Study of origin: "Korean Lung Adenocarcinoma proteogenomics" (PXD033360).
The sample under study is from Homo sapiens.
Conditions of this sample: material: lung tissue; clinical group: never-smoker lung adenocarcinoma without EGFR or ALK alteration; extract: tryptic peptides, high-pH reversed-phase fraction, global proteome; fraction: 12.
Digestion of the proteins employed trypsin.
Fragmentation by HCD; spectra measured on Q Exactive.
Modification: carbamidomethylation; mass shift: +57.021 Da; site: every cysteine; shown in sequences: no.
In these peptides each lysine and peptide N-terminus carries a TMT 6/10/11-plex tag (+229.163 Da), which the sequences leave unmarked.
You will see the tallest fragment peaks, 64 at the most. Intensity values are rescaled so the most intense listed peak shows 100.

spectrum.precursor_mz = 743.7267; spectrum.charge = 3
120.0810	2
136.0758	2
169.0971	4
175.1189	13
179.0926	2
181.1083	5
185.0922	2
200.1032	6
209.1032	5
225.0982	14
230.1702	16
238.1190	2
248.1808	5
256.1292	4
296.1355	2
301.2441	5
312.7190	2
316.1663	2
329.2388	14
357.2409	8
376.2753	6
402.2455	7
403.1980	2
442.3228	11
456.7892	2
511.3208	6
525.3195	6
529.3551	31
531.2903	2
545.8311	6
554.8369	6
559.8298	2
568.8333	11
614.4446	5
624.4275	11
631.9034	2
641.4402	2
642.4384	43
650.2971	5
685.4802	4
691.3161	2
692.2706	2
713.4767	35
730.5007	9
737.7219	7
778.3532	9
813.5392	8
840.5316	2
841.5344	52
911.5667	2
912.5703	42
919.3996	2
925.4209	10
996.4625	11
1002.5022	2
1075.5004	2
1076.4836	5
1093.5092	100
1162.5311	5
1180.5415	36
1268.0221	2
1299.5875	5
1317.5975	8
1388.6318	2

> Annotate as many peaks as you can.
* 120.0810 = F immonium
* 169.0971 = int. PA
* 175.1189 = y1
* 181.1083 = int. AH-CO
* 185.0922 = int. SP
* 200.1032 = int. AQ
* 209.1032 = int. AH
* 225.0982 = int. HS
* 230.1702 = cleaved tag
* 238.1190 = int. SPA-H2O
* 256.1292 = int. SPA
* 296.1355 = int. AHS
* 301.2441 = a1
* 316.1663 = int. PAF
* 329.2388 = b1
* 402.2455 = y3
* 403.1980 = int. SPAF
* 442.3228 = b2
* 525.3195 = b8++
* 529.3551 = b3
* 531.2903 = y4
* 559.8298 = b9-H2O++
* 568.8333 = b9++
* 614.4446 = a4
* 624.4275 = b4-H2O
* 642.4384 = b4
* 650.2971 = y11-H2O++
* 685.4802 = a5
* 691.3161 = y5
* 692.2706 = int. PAFSCE
* 713.4767 = b5
* 737.7219 = p-H2O+++
* 778.3532 = y6
* 813.5392 = a6
* 841.5344 = b6
* 912.5703 = b7
* 925.4209 = y7
* 996.4625 = y8
* 1075.5004 = y9-H2O
* 1076.4836 = y9-NH3
* 1093.5092 = y9
* 1162.5311 = y10-H2O
* 1180.5415 = y10
* 1299.5875 = y11-H2O
* 1317.5975 = y11
* 1388.6318 = y12

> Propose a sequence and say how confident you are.
- VLSIAQAHSPAFSCEQVR, probability 99%

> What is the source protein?
Monocyte differentiation antigen CD14 (CD14, P08571), residues 174 to 191.

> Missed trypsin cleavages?
None were missed.